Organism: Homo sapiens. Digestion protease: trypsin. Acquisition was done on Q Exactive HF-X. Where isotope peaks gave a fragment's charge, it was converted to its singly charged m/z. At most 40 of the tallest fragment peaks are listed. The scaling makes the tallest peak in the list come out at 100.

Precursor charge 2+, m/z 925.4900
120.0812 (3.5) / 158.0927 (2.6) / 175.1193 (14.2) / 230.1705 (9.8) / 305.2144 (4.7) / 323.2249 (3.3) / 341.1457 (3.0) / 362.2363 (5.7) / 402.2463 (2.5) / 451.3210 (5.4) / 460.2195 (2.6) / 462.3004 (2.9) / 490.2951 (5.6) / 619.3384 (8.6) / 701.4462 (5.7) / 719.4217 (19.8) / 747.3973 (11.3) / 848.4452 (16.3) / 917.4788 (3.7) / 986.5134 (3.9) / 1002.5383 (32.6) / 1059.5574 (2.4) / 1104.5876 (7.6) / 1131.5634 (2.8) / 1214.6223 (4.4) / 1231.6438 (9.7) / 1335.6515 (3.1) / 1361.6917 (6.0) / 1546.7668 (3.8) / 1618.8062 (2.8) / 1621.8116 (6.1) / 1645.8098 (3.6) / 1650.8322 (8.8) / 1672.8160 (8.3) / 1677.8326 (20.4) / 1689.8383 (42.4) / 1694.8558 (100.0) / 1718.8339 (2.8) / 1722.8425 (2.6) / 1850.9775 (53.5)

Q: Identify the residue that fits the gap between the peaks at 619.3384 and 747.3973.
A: Spacing 128.0589 -> glutamine (Q), residue mass 128.0586.

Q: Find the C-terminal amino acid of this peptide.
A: That is arginine (R).

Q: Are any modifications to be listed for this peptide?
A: Yes - a TMTpro tag on the N-terminus.

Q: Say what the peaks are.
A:
ion	m/z
y1+ +R	175.1193
y3+ +QV	402.2463
y6+ +GFI	719.4217
y9+ +PGE	1002.5383
y11+ +QT	1231.6438
b1+ +[TMTpro]-G	362.2363
b2+ +Q	490.2951
b3+ +E	619.3384
b4+ +Q	747.3973
b5+ +T	848.4452
b8+ +PGE	1131.5634
b10+ +GF	1335.6515
y1-NH3+	158.0927
y11-NH3+	1214.6223
a2+	462.3004
int PGEG	341.1457
F immonium	120.0812
whole tag	305.2144

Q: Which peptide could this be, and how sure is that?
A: [TMTpro]-GQEQTPGEGFIQVR
Estimated probability: 99%

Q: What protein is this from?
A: Gap junction alpha-5 protein (GJA5, P36382), residues 303 to 316.